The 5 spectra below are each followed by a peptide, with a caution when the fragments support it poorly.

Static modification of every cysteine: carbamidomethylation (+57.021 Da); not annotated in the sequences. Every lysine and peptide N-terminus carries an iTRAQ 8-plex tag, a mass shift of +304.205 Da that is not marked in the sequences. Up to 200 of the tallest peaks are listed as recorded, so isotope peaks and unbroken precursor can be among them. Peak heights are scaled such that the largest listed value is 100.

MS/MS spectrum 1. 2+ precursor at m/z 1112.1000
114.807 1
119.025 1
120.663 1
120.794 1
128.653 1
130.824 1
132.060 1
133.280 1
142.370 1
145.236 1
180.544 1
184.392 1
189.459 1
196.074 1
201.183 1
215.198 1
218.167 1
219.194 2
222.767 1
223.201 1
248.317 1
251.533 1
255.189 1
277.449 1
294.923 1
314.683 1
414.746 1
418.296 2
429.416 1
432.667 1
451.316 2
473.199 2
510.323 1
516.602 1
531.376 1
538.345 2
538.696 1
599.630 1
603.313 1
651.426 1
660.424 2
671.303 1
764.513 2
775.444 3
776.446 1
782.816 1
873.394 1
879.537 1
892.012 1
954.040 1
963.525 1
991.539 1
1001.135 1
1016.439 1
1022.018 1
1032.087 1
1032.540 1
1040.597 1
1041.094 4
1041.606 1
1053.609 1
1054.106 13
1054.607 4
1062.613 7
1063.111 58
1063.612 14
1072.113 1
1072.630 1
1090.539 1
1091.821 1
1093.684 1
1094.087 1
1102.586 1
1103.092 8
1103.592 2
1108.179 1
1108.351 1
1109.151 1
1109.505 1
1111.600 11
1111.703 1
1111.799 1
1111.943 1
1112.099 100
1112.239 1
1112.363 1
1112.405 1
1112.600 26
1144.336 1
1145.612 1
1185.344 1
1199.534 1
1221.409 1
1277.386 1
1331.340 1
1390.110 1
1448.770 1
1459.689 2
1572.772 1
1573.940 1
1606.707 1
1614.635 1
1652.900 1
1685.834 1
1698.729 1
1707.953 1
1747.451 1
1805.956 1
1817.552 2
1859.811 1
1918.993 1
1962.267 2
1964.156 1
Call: LLEDSTS[Phospho]LTDLLSK
Assignment confidence: strong, 85%
Close rivals: LLEDS[Phospho]TSLTDLLSK [very weak, 5%]
The site of the modification is ambiguous.
Monoisotopic mass: 2222.1908 Da | Matched intensity: 62%
Fragment assignments (best match): y1 = 451.316; y2 = 538.345; y3 = 651.426; y4 = 764.513; y5 = 879.537; y7 = 1093.684; y10 = 1448.770; b1 = 418.296; b2 = 531.376; b3 = 660.424; b4 = 775.444; b6 = 963.525; b10 = 1459.689; b11 = 1572.772; b12 = 1685.834; y13-H3PO4 = 1707.953; b7-H3PO4 = 1032.540; b8-H3PO4 = 1145.612; precursor-H3PO4++ = 1063.111; precursor-H2O++ = 1103.092; precursor++ = 1112.099; b4 isotope = 776.446; precursor-H3PO4++ isotope = 1063.612; precursor-H2O++ isotope = 1103.592

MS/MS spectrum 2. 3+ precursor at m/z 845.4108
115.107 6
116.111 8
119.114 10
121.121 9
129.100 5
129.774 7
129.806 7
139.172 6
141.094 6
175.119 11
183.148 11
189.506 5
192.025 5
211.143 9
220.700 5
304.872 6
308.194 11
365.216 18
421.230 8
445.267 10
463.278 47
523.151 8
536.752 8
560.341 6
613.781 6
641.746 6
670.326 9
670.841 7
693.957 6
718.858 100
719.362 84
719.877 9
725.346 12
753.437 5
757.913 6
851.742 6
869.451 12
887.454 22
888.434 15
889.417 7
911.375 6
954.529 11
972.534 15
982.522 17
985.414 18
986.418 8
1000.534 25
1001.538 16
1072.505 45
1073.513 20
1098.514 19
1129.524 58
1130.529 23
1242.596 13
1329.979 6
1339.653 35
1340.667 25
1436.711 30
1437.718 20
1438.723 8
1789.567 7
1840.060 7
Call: SAPS[Phospho]SGNLPPLGPSYSNYSVR
Assignment confidence: weak, 60%
Close rivals: SAPSS[Phospho]GNLPPLGPSYSNYSVR [weak, 40%]
The site of the modification is ambiguous.
Fragment assignments (best match): y1 = 175.119; y6 = 725.346; y7 = 888.434; y9 = 1072.505; y9++ = 536.752; y10 = 1129.524; y11 = 1242.596; y12 = 1339.653; y12++ = 670.326; y13 = 1436.711; y13++ = 718.858; b2 = 463.278; b3 = 560.341; b7 = 985.414; b8 = 1098.514; b2-H2O = 445.267; b7-H3PO4 = 887.454; b8-H3PO4 = 1000.534; int LP-CO = 183.148; int LP = 211.143; int LPP = 308.194; int PPLG = 365.216; int PS[Phospho]SGN = 523.151; reporter ion = 115.107; reporter ion = 116.111; reporter ion = 119.114; reporter ion = 121.121; y13++ isotope = 719.362; b7 isotope = 986.418; b8-H3PO4 isotope = 1001.538; y9 isotope = 1073.513; y10 isotope = 1130.529; y12 isotope = 1340.667; y13 isotope = 1437.718; y13 2nd isotope = 1438.723

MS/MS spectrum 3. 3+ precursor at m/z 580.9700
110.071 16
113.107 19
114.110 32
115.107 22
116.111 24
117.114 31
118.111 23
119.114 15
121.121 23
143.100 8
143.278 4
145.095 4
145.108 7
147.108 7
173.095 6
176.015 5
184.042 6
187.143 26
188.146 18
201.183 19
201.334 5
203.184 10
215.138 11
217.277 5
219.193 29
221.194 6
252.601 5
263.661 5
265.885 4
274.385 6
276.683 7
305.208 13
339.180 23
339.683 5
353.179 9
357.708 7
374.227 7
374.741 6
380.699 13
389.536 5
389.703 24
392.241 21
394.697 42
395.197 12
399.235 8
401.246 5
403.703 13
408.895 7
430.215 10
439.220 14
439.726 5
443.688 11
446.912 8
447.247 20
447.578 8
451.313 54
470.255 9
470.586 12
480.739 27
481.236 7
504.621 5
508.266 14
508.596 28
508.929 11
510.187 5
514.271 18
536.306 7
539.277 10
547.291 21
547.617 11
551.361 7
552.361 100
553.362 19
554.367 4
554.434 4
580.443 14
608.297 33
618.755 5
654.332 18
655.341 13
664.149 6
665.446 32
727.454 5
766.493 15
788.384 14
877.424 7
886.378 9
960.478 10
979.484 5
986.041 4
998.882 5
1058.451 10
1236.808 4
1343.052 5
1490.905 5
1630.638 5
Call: SM[Oxidation]S[Phospho]PTATLTK
Assignment confidence: very strong, 98%
Monoisotopic mass: 1739.8990 Da | Matched intensity: 40%
Fragment assignments: y1 = 451.313; y2 = 552.361; y2++ = 276.683; y3 = 665.446; y4 = 766.493; b1 = 392.241; b2 = 539.277; y4-H2O++ = 374.741; b3-H3PO4 = 608.297; b6-H3PO4 = 877.424; b7-H2O = 1058.451; whole tag = 305.208; reporter ion = 113.107; reporter ion = 114.110; reporter ion = 115.107; reporter ion = 116.111; reporter ion = 117.114; reporter ion = 118.111; reporter ion = 119.114; reporter ion = 121.121; y2 isotope = 553.362; y2 2nd isotope = 554.367

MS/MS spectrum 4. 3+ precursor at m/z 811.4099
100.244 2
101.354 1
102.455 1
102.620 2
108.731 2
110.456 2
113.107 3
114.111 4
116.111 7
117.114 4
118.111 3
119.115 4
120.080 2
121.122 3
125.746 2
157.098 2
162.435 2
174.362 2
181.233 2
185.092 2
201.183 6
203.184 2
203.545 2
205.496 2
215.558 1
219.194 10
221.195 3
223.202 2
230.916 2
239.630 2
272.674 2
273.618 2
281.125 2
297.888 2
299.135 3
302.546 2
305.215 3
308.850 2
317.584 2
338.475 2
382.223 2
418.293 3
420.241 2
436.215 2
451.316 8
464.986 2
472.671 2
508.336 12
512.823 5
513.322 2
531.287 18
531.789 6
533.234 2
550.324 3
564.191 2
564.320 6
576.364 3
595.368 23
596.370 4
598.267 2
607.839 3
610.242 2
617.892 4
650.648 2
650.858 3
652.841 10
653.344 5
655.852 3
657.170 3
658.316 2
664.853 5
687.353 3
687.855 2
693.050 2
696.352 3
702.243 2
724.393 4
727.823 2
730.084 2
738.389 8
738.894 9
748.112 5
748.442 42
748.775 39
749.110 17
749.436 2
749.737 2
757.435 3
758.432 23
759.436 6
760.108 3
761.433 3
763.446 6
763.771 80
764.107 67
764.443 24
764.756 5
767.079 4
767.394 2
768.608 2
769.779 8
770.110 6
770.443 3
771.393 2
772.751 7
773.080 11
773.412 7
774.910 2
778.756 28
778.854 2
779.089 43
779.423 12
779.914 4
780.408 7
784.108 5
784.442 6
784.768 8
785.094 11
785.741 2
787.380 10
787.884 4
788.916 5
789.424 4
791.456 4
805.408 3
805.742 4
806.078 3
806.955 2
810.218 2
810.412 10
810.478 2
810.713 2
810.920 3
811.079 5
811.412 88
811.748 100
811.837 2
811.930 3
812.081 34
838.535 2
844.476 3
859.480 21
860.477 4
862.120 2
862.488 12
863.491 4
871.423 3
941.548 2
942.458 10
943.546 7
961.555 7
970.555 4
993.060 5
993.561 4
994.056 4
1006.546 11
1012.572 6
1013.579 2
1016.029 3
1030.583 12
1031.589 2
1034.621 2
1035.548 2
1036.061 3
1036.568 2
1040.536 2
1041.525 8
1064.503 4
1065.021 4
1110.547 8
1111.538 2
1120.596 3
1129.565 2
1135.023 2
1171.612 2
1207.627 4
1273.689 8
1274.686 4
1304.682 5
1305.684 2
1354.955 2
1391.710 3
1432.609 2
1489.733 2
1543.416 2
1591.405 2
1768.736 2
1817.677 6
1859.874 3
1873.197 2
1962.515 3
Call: LSAS[Phospho]GAAVSPSNFTYSGK
Assignment confidence: strong, 90%
Close rivals: LSASGAAVS[Phospho]PSNFTYSGK [very weak, 5%]
The site of the modification is ambiguous.
Monoisotopic mass: 2431.2246 Da | Matched intensity: 43%
Fragment assignments (best match): y1 = 451.316; y2 = 508.336; y3 = 595.368; y4 = 758.432; y5 = 859.480; y6 = 1006.546; y7 = 1120.596; y8 = 1207.627; y9 = 1304.682; y9++ = 652.841; y10 = 1391.710; y10++ = 696.352; b1 = 418.293; b3 = 576.364; b6 = 871.423; b7 = 942.458; b8 = 1041.525; y10-H2O++ = 687.353; b7-H3PO4 = 844.476; b8-H3PO4 = 943.546; b9-H3PO4 = 1030.583; b9-H2O = 1110.547; precursor-H3PO4+++ = 778.756; precursor-H2O+++ = 805.408; precursor+++ = 811.412; int PSN-H2O = 281.125; int PSN = 299.135; whole tag = 305.215; reporter ion = 113.107; reporter ion = 114.111; reporter ion = 116.111; reporter ion = 117.114; reporter ion = 118.111; reporter ion = 119.115; reporter ion = 121.122; y3 isotope = 596.370; y9++ isotope = 653.344; y10-H2O++ isotope = 687.855; y4 isotope = 759.436; precursor-H3PO4+++ isotope = 779.089; precursor-H3PO4+++ 2nd isotope = 779.423; precursor-H2O+++ isotope = 805.742; precursor-H2O+++ 2nd isotope = 806.078; precursor+++ isotope = 811.748; precursor+++ 2nd isotope = 812.081; y5 isotope = 860.477; b9-H3PO4 isotope = 1031.589; b9-H2O isotope = 1111.538; y9 isotope = 1305.684

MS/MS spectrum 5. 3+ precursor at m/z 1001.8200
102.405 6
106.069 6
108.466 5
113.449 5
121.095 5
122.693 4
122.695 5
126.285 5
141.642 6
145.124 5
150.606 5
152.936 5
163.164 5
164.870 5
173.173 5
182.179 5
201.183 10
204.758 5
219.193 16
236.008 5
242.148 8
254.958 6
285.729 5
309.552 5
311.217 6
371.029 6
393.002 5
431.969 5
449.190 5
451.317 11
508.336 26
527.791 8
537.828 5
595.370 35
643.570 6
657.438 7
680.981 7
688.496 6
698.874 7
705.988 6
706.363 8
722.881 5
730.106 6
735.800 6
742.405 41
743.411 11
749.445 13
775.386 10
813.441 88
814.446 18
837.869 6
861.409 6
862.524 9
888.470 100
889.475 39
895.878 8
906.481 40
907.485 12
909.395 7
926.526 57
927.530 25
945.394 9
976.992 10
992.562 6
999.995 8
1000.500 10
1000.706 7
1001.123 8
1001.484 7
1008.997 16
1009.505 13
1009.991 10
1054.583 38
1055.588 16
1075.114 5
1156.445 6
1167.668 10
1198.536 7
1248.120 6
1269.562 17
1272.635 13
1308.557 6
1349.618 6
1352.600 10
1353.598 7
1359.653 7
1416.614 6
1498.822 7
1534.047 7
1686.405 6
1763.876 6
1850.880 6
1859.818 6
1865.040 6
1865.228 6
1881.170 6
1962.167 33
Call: no confident match

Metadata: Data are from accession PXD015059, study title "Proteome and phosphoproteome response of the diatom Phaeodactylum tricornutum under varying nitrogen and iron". The biological source of the sample is Phaeodactylum tricornutum. These spectra were measured on LTQ Orbitrap Velos.